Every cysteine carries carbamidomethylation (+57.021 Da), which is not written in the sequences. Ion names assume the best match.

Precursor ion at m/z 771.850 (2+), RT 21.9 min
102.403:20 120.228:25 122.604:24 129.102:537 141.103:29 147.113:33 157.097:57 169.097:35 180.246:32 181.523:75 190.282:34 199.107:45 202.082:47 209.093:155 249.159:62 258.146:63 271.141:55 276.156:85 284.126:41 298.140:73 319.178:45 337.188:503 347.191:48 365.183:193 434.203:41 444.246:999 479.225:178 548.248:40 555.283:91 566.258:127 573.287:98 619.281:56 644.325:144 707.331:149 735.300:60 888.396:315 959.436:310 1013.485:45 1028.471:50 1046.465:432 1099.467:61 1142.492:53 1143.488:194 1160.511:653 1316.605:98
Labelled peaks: 147.113 is y_1, 276.156 is y_2, 347.191 is y_3, 444.246 is y_4, 573.287 is y_5, 644.325 is y_6, 888.396 is y_8, 959.436 is y_9, 1046.465 is y_10, 1160.511 is y_11, 1316.605 is y_13, 707.331 is y_14 2+, 284.126 is b_3, 1099.467 is b_11, 129.102 is y_1-H2O, 258.146 is y_2-H2O, 555.283 is y_5-H2O, 1142.492 is y_11-H2O, 1143.488 is y_11-NH3, 209.093 is b_2-H2O, 365.183 is b_4-H2O, 479.225 is b_5-H2O, 566.258 is b_6-H2O, 199.107 is a_2, 141.103 is int PA-CO, 157.097 is int GV, 169.097 is int PA, 202.082 is int NS, 271.141 is int GVN, 298.140 is int AEP
What it could be:
1. EPGVNSADEAEPAEK: very strong
Matched intensity: 83%; Bond coverage: 13 of 14; From protein: Transmembrane protein (TGME49_226690, S8G627); Location: 674-688; Protein's organism: Toxoplasma gondii; Neutral mass: 1541.685 Da; Order not fixed by the main ion series: D8-E9

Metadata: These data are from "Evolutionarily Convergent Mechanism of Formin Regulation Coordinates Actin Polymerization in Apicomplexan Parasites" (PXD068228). Species sampled: Toxoplasma gondii ME49. Experimental condition: strain: ME49; extract: in-gel tryptic digest. The peptides result from digestion with trypsin. Spectrometer: Orbitrap Eclipse.